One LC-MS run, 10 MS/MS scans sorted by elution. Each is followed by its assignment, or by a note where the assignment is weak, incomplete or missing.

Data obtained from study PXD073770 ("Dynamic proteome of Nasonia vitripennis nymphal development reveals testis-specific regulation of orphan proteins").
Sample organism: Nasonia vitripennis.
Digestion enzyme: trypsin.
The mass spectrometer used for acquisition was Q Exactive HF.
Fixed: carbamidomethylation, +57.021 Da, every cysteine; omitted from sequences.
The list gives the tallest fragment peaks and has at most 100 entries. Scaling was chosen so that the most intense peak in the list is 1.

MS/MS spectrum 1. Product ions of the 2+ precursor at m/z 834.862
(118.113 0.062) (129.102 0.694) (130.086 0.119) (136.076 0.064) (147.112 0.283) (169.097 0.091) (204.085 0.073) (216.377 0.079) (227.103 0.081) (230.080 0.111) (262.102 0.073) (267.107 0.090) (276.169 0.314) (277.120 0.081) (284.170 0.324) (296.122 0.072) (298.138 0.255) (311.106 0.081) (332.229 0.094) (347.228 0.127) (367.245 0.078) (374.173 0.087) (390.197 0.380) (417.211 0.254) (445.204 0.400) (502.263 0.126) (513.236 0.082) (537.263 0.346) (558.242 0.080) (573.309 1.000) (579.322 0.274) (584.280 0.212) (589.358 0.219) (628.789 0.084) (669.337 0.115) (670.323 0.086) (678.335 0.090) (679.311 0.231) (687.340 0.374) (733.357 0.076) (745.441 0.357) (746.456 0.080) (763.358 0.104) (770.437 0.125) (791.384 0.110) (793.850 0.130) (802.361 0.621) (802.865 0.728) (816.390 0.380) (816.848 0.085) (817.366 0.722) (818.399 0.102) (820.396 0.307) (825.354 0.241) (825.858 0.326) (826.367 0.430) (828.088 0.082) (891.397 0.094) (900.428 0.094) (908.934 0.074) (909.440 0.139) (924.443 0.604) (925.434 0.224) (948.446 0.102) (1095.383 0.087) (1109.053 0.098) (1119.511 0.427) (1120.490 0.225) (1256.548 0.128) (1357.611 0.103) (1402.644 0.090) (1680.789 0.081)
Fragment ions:
147.112,y1+ +K
347.228,y3+ +SL
733.357,y6+ +CPE
820.396,y7+ +S
948.446,y9+ +GA
1119.511,y11+ +GN
1256.548,y12+ +H
628.789,y12++
1357.611,y13+ +T
679.311,y13++
311.106,b2+ +YM[Oxidation]
1095.383,b10+
129.102,y1-H2O+
130.086,y1-NH3+
802.361,parent-CH4SO++
825.354,parent-H2O++
825.858,parent-NH3++
136.076,immonium Y
802.865,parent-CH4SO++ M+1
826.367,parent-NH3++ M+1
Rank 1: YM[Oxidation]THGNGASCPESLK picked at isotope +1
Probability correct: 99%
Calculated mass: 1666.7079 Da
Backbone bonds with an ion: 9 of 14

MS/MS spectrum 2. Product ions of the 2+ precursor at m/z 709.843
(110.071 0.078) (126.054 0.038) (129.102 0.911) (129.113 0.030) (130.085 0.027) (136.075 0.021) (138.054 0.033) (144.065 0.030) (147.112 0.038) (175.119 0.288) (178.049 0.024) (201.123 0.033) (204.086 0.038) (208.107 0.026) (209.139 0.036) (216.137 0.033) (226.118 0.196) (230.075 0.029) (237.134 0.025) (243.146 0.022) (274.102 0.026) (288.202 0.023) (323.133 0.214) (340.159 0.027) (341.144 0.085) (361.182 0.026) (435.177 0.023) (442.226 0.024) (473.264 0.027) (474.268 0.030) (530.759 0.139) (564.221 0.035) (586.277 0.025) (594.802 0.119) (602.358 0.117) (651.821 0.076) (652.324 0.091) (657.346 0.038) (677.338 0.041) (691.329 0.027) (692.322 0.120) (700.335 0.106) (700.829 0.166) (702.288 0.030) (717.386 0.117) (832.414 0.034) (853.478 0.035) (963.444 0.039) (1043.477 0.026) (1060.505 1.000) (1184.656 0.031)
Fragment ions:
175.119,y1+ +R
361.182,y3+ +AD
474.268,y4+ +L
602.358,y5+ +K
717.386,y6+ +D
832.414,y7+ +D
963.444,y8+ +M
1060.505,y9+ +P
530.759,y9++
594.802,y10++ +K
651.821,y11++ +N
230.075,b2+ +DN
1043.477,y9-NH3+
340.159,b3-H2O+
341.144,b3-NH3+
700.335,parent-H2O++
700.829,parent-NH3++
243.146,int NK
129.113,immonium R
652.324,y11++ M+1
Rank 1: DNKPMDDKLADR picked at isotope +1
Probability correct: 99%
Calculated mass: 1416.6667 Da
Backbone bonds with an ion: 10 of 11

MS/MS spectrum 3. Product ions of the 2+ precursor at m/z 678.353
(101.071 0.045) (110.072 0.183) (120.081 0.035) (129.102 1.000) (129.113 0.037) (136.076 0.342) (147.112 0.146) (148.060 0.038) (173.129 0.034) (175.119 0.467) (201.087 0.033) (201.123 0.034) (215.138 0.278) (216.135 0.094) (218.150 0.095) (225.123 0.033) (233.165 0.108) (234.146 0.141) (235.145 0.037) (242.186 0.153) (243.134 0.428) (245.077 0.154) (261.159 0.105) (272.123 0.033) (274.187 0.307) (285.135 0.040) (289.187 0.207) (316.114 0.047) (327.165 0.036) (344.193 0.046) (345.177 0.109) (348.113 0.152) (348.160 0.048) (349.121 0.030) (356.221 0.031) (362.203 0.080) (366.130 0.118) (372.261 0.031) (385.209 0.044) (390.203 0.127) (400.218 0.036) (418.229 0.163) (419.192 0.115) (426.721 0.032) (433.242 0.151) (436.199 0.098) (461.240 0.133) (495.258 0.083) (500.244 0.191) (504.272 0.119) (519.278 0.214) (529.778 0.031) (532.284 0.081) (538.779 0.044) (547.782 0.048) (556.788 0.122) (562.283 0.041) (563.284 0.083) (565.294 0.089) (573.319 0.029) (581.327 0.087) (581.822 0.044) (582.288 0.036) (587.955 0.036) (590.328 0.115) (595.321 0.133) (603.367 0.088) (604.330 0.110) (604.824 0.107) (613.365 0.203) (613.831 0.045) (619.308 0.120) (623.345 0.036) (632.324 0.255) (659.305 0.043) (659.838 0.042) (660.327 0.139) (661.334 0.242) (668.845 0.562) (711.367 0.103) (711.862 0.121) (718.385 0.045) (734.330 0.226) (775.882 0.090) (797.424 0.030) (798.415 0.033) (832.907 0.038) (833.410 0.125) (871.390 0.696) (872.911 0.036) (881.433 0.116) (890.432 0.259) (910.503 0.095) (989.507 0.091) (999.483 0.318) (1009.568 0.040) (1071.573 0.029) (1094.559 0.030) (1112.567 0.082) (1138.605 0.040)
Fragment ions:
148.060,y1+ +E
619.308,y5+
734.330,y6+ +D
871.390,y7+ +H
436.199,y7++
999.483,y8+ +K
500.244,y8++
1112.567,y9+ +I
556.788,y9++
243.134,b2+ +EL
356.221,b3+ +I
504.272,b8++
1094.559,b9+ +S
547.782,b9++
604.330,b10++ +I
604.824,y10-NH3++
225.123,b2-H2O+
603.367,b5-H2O+
718.385,b6-H2O+
989.507,b8-H2O+
495.258,b8-H2O++
538.779,b9-H2O++
595.321,b10-H2O++
215.138,a2+
668.845,parent-H2O++
110.072,immonium H
129.113,immonium R
Rank 1: ELIKHDRDSIE picked at isotope +1
Probability correct: 99%
Calculated mass: 1353.6888 Da
Backbone bonds with an ion: 8 of 10
Protein: NADH dehydrogenase [ubiquinone] 1 beta subcomplex subunit 5, mitochondrial (100120964, A0A7M6UFS4)
Position in protein: 173-183
Taxon: Nasonia vitripennis

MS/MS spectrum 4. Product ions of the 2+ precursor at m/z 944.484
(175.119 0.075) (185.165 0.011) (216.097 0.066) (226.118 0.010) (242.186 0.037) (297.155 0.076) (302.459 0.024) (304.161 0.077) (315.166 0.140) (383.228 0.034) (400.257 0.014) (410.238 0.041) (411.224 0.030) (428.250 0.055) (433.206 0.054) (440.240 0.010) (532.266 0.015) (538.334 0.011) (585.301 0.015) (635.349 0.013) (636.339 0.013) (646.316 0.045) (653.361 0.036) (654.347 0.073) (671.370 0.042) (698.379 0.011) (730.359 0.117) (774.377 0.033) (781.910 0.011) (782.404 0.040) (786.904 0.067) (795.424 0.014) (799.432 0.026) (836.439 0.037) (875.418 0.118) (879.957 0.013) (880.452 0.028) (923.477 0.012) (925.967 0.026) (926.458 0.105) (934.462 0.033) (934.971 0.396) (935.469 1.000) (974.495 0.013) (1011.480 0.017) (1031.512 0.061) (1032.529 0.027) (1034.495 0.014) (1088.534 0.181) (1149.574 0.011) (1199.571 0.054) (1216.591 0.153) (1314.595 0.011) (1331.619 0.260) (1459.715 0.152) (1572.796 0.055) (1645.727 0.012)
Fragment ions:
175.119,y1+ +R
304.161,y2+ +E
433.206,y3+ +E
646.316,y5+ +NV
774.377,y6+ +Q
875.418,y7+ +T
974.495,y8+ +V
1031.512,y9+ +G
1088.534,y10+ +G
1216.591,y11+ +Q
1331.619,y12+ +D
1459.715,y13+ +K
730.359,y13++
1572.796,y14+ +I
786.904,y14++
836.439,y15++ +V
879.957,y16++ +S
216.097,b2+ +QS
315.166,b3+ +V
428.250,b4+ +I
671.370,b6+ +KD
799.432,b7+ +Q
1199.571,y11-NH3+
1314.595,y12-NH3+
297.155,b3-H2O+
410.238,b4-H2O+
411.224,b4-NH3+
538.334,b5-H2O+
653.361,b6-H2O+
654.347,b6-NH3+
782.404,b7-NH3+
400.257,a4+
934.971,parent-H2O++
935.469,parent-NH3++
242.186,int IK
880.452,y16++ M+1
Rank 1: QSVIKDQGGVTQNVEER picked at isotope +1
Probability correct: 99%
Calculated mass: 1885.9494 Da
Backbone bonds with an ion: 15 of 16

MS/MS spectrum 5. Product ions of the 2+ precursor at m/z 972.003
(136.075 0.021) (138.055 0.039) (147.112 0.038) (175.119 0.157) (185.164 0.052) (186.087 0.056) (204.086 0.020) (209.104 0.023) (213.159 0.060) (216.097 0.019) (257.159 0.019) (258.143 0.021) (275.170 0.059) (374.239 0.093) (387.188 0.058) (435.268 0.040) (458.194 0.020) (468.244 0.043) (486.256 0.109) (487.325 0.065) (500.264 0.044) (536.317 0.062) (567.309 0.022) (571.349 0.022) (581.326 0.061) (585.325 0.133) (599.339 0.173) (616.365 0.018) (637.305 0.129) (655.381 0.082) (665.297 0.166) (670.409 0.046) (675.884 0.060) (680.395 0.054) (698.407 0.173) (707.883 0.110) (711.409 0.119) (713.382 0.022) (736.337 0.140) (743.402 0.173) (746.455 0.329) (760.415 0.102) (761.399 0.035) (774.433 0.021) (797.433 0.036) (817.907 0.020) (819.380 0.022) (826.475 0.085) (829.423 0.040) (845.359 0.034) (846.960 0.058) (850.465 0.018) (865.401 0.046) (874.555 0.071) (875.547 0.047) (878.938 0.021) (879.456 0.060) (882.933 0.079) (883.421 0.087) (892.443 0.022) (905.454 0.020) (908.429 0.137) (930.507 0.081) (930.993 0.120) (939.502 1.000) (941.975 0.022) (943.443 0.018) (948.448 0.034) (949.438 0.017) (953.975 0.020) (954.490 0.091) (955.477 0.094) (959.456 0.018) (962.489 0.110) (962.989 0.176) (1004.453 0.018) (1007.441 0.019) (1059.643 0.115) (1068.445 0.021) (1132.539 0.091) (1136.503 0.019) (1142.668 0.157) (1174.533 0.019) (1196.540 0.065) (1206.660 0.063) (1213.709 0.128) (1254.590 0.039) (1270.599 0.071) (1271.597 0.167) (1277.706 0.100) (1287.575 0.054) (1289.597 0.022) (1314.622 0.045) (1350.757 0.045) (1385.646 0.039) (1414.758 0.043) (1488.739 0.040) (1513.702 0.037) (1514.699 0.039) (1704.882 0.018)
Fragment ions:
175.119,y1+ +R
435.268,y3+ +FL
536.317,y4+ +T
746.455,y6+ +PI
874.555,y7+ +K
1059.643,y9+ +GQ
1206.660,y10+ +M[Oxidation]
1277.706,y11+ +A
1414.758,y12+ +H
707.883,y12++
743.402,y13++ +A
829.423,y15++ +GD
186.087,b2+ +AN
665.297,b7+
736.337,b8+ +A
1068.445,b11+ +M[Oxidation]GQ
1196.540,b12+ +K
1142.668,y10-CH4SO+
1213.709,y11-CH4SO+
1350.757,y12-CH4SO+
675.884,y12-CH4SO++
1004.453,b11-CH4SO+
1132.539,b12-CH4SO+
819.380,b16-NH3++
257.159,a3+
637.305,a7+
939.502,parent-CH4SO++
962.489,parent-H2O++
962.989,parent-NH3++
Rank 1: ANVGDAHAM[Oxidation]GQKPITFLR picked at isotope +1
Probability correct: 99%
Calculated mass: 1940.9891 Da
Backbone bonds with an ion: 12 of 17
Protein: alanine transaminase (A0A7M7GC84)
Position in protein: 126-143
Taxon: Nasonia vitripennis

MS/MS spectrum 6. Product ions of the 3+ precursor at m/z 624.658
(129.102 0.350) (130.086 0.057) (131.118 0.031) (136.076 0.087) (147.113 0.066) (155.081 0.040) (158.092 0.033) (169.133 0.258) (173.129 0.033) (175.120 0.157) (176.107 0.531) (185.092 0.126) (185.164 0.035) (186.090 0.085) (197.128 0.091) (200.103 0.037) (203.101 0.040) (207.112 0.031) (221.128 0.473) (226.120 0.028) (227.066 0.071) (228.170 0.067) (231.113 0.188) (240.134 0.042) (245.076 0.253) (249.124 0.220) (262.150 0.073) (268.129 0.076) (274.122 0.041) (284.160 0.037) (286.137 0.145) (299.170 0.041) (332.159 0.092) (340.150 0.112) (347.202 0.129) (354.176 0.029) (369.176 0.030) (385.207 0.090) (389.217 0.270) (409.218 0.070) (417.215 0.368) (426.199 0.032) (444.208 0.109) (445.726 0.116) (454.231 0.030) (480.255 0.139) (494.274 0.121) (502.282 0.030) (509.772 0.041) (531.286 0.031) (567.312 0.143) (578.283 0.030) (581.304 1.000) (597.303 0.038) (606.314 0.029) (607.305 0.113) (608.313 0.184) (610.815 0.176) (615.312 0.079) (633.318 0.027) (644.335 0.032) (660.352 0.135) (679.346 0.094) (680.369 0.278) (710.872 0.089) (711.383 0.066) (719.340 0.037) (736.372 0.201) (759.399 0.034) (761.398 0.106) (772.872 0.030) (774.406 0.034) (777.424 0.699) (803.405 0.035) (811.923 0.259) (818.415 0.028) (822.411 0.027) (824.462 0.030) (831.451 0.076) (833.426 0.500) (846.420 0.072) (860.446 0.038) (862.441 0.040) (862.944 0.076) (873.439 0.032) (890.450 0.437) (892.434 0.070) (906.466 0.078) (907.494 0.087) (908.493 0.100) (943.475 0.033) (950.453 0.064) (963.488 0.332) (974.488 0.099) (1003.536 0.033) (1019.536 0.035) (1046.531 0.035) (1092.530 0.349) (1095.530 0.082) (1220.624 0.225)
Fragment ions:
175.120,y1+ +R
347.202,y3+ +TA
494.274,y4+ +F
581.304,y5+ +S
680.369,y6+ +V
777.424,y7+ +P
389.217,y7++
906.466,y8+ +E
963.488,y9+ +G
1092.530,y10+ +E
1220.624,y11+ +K
610.815,y11++
660.352,y12++ +V
710.872,y13++ +T
761.398,y14++ +T
811.923,y15++ +T
862.441,y16++ +T
249.124,b2+ +FT
158.092,y1-NH3+
803.405,y15-NH3++
231.113,b2-H2O+
332.159,b3-H2O+
633.318,b6-H2O+
221.128,a2+
169.133,int PV-CO
185.092,int TT-H2O
197.128,int PV
203.101,int TT
228.170,int VK
284.160,int PVS
444.208,int KEGE
862.944,y16++ M+1
Rank 1: FTTTTVKEGEPVSFTAR picked at isotope +1
Probability correct: 99%
Calculated mass: 1869.9472 Da
Backbone bonds with an ion: 15 of 16

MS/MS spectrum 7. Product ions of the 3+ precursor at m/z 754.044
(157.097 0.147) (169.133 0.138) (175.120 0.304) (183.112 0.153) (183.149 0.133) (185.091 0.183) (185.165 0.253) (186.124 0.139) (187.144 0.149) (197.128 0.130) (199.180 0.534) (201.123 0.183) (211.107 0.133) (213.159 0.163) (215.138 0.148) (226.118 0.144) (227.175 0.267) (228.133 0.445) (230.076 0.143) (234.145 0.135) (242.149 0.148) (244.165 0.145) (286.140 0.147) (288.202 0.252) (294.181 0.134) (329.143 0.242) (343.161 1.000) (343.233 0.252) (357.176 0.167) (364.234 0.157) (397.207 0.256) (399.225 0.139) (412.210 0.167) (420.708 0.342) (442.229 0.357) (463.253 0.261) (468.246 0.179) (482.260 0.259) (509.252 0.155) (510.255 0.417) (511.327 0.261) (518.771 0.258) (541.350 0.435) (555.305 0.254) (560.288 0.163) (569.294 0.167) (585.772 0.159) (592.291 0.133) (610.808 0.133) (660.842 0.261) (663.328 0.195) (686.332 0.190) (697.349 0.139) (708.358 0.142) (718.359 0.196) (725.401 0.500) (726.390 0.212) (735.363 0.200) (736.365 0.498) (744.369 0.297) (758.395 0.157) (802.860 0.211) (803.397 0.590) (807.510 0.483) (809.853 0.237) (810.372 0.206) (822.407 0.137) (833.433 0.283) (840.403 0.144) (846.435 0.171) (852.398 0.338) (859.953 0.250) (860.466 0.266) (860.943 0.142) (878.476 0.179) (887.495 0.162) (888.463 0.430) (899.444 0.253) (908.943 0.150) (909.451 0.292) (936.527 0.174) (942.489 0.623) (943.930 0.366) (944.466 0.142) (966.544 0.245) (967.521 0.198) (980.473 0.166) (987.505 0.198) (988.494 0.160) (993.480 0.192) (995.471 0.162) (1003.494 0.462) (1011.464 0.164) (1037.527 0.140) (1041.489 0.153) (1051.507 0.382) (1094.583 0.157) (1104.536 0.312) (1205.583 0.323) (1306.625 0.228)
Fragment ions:
294.181,y2+ +FK
725.401,y6+
888.463,y7+ +Y
1003.494,y8+ +D
1104.536,y9+ +T
1205.583,y10+ +T
1306.625,y11+ +T
227.175,b2+ +II
364.234,b3+ +H
840.403,b7+
420.708,b7++
686.332,b12++
242.149,b4-H2O++
735.363,b6-H2O+
822.407,b7-H2O+
468.246,b8-H2O++
518.771,b9-H2O++
569.294,b10-H2O++
199.180,a2+
736.365,b6-H2O+ M+1
Rank 1: IIHHHDSITTTDYGINFFK picked at isotope +1
Probability correct: 99%
Calculated mass: 2258.1120 Da
Backbone bonds with an ion: 10 of 18
Protein: SUMO-activating enzyme subunit (A0A7M7PYL7)
Position in protein: 91-109
Taxon: Nasonia vitripennis

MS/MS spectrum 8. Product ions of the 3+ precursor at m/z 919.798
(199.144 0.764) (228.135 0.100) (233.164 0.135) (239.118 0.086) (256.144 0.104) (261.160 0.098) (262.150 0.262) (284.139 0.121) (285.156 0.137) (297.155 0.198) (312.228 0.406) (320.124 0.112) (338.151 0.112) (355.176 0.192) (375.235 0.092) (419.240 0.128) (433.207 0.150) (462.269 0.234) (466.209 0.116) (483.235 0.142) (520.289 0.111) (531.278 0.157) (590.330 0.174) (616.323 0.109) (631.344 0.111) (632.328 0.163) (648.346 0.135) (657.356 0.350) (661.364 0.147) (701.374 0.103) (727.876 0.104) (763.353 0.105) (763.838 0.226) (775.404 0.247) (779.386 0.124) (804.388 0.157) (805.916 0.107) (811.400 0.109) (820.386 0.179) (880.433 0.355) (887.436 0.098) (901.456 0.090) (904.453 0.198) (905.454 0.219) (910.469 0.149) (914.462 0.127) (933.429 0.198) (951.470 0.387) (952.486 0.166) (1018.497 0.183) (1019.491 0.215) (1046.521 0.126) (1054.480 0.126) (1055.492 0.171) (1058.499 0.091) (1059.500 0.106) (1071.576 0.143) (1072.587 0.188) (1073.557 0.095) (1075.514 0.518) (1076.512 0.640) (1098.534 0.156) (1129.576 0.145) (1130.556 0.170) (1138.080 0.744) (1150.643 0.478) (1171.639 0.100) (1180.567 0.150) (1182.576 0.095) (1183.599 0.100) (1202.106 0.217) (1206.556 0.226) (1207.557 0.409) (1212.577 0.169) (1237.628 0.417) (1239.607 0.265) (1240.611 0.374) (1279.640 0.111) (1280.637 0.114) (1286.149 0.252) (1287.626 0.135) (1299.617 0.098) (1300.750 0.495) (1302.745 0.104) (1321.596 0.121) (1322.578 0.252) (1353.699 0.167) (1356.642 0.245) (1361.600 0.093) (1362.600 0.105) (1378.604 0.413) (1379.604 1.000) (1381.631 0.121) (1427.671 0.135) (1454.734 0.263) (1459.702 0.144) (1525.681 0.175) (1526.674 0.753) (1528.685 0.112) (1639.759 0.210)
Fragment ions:
419.240,y3+ +PFR
520.289,y4+ +T
648.346,y5+ +Q
779.386,y6+ +M
880.433,y7+ +T
951.470,y8+ +A
1098.534,y9+ +F
1212.577,y10+ +N
1299.617,y11+ +S
1356.642,y12+ +G
1427.671,y13+ +A
1138.080,y21++
1202.106,y22++ +Q
1237.628,y23++ +A
1286.149,y24++ +P
284.139,b2+ +WP
355.176,b3+ +A
483.235,b4+ +Q
701.374,b13++
466.209,b4-NH3+
1046.521,b20-H2O++
256.144,a2+
297.155,int PAQ
Rank 1: WPAQPVR[Methyl]PNAQAAGSNFATMQTPFR
Probability correct: 80%
Could also be: anything else (prob. 20%)

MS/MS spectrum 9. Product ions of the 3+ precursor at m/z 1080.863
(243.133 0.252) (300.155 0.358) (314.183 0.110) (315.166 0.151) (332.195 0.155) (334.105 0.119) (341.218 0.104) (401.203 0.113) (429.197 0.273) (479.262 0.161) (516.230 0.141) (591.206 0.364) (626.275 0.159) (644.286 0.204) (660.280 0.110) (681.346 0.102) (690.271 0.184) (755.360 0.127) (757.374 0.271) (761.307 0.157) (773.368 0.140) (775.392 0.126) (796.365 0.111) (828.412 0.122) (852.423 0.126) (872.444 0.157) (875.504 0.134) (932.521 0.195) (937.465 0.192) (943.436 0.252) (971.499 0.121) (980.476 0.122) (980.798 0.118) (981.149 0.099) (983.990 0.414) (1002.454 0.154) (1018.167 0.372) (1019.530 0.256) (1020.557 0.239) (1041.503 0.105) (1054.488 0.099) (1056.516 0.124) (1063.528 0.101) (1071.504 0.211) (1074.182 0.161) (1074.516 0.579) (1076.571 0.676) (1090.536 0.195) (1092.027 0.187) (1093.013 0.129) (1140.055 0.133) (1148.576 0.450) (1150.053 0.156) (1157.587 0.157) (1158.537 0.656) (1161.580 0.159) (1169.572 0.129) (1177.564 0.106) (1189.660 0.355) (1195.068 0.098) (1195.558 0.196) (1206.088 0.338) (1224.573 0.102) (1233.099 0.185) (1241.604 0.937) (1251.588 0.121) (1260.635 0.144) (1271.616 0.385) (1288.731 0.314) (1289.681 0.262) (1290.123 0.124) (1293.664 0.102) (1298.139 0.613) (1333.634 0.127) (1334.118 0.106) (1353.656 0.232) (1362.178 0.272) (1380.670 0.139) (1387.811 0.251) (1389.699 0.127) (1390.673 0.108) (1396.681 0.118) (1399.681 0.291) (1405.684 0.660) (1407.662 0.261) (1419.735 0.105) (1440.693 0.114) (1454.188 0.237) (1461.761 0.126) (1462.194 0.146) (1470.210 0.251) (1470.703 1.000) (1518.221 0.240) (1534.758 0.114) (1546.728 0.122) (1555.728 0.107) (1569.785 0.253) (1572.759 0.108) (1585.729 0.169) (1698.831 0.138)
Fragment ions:
332.195,y3+ +QGK
479.262,y4+ +F
1020.557,y9+
983.990,y16++
1041.503,y17++ +D
1092.027,y18++ +T
1148.576,y19++ +I
1206.088,y20++ +D
1241.604,y21++ +A
1298.139,y22++ +L
1362.178,y23++ +Q
1405.684,y24++ +S
1470.210,y25++ +E
980.476,y25+++
1018.167,y26+++ +L
300.155,b3+ +ADL
429.197,b4+ +E
516.230,b5+ +S
644.286,b6+ +Q
757.374,b7+ +L
828.412,b8+ +A
943.436,b9+ +D
1056.516,b10+ +I
852.423,b15++
1380.670,b24++
1454.188,b25++ +F
1518.221,b26++ +Q
1546.728,b27++ +G
314.183,y3-H2O+
315.166,y3-NH3+
1260.635,y11-H2O+
1390.673,y12-NH3+
1140.055,y19-NH3++
1233.099,y21-NH3++
1353.656,y23-NH3++
1396.681,y24-H2O++
626.275,b6-H2O+
401.203,a4+
1074.182,parent-H2O+++
1074.516,parent-NH3+++
243.133,int LE
1470.703,y25++ M+1
Rank 1: ADLESQLADITDRFQQEEEARNSLFQGK picked at isotope +2
Probability correct: 99%
Calculated mass: 3237.5538 Da
Backbone bonds with an ion: 17 of 27

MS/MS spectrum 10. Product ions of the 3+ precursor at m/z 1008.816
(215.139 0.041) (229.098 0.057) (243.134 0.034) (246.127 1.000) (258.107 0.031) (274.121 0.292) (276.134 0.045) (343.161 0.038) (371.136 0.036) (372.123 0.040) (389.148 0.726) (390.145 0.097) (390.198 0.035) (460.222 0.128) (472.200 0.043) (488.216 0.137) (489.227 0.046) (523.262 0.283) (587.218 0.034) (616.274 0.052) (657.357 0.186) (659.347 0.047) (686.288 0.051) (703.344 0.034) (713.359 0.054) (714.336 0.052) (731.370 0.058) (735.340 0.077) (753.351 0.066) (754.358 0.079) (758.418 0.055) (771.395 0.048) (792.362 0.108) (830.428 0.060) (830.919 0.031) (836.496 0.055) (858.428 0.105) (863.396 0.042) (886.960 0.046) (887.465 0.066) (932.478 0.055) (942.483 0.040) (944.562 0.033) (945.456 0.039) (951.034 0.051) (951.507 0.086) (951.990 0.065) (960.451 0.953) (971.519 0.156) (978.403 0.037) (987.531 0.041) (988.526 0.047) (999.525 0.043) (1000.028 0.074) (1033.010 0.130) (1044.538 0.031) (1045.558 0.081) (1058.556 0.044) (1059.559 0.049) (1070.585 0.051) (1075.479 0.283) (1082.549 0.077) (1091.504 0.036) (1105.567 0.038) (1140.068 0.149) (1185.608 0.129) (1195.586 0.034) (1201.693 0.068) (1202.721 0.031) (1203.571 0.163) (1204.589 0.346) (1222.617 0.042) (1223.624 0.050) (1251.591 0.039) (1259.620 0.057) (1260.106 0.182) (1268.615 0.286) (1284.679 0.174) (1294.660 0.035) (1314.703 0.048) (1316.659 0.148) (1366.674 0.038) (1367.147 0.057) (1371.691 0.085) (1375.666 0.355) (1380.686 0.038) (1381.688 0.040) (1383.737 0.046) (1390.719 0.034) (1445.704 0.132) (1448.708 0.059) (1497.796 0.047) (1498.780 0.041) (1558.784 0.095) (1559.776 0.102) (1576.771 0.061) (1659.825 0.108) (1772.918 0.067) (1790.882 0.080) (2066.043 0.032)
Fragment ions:
523.262,y5+
735.340,y7+ +PD
792.362,y8+ +G
863.396,y9+ +A
960.451,y10+ +P
1075.479,y11+ +D
1203.571,y12+ +K
1316.659,y13+ +L
1445.704,y14+ +E
1558.784,y15+ +L
1659.825,y16+ +T
1772.918,y17+ +L
886.960,y17++
1033.010,y19++ +YE
1082.549,y20++ +V
1140.068,y21++ +D
1204.589,y22++ +E
1268.615,y23++ +Q
1375.666,y25++ +DV
274.121,b2+ +CI
389.148,b3+ +D
488.216,b4+ +V
616.274,b5+ +Q
942.483,y18-H2O++
1195.586,y22-H2O++
1260.106,y23-NH3++
1367.147,y25-NH3++
371.136,b3-H2O+
246.127,a2+
460.222,a4+
215.139,int LT
243.134,int EL
258.107,int QE
343.161,int DVQ
472.200,int DVQE
887.465,y17++ M+1
1559.776,y15+ M+1
Rank 1: CIDVQEDVYELTLELKDPAGPDGGAYR picked at isotope +1
Probability correct: 99%
Calculated mass: 3022.4230 Da
Backbone bonds with an ion: 19 of 26